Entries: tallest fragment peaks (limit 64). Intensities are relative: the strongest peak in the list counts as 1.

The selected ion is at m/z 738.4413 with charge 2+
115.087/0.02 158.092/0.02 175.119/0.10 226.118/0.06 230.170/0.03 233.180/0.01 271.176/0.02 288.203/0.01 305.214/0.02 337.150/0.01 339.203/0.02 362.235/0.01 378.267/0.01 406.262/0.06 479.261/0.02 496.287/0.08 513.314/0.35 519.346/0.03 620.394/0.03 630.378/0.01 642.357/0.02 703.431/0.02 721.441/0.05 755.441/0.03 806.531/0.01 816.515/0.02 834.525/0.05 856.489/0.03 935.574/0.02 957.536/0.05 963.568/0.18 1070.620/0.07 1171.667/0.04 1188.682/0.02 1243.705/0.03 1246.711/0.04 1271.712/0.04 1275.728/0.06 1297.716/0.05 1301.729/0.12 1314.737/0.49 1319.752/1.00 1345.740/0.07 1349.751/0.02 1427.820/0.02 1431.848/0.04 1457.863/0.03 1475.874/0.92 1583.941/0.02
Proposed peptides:
1. (+304.21)-TLTTLEPQLR 99%
Molecular formula: C59[13C]7H115N15[15N]2O20 | Bonds covered: 8 of 9 | Taxon: Python bivittatus | Measured neutral mass: 1474.868 Da | Order not fixed by the main ion series: P7-Q8
Peak assignments: y1-NH3 at 158.092; y1 at 175.119; y2-NH3 at 271.176; y2 at 288.203; intact tag at 305.214; internal-PQL at 339.203; a1 at 378.267; b1 at 406.262; y4-NH3 at 496.287; y4 at 513.314; b2 at 519.346; b3 at 620.394; y5 at 642.357; b4-H2O at 703.431; b4 at 721.441; y6 at 755.441; a5 at 806.531; b5-H2O at 816.515; b5 at 834.525; y7 at 856.489; a6 at 935.574; y8 at 957.536; b6 at 963.568; y9 at 1070.620; b8 at 1188.682; p at 1475.874

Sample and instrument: Material from Python bivittatus was analysed. Conditions of this sample: material: heart ventricle tissue; mixed: pooled feeding timepoints (TMT multiplex). Digest: trypsin. Mass spectrometer: Q Exactive HF-X. Charge deconvolution was applied to those fragments whose charge was readable.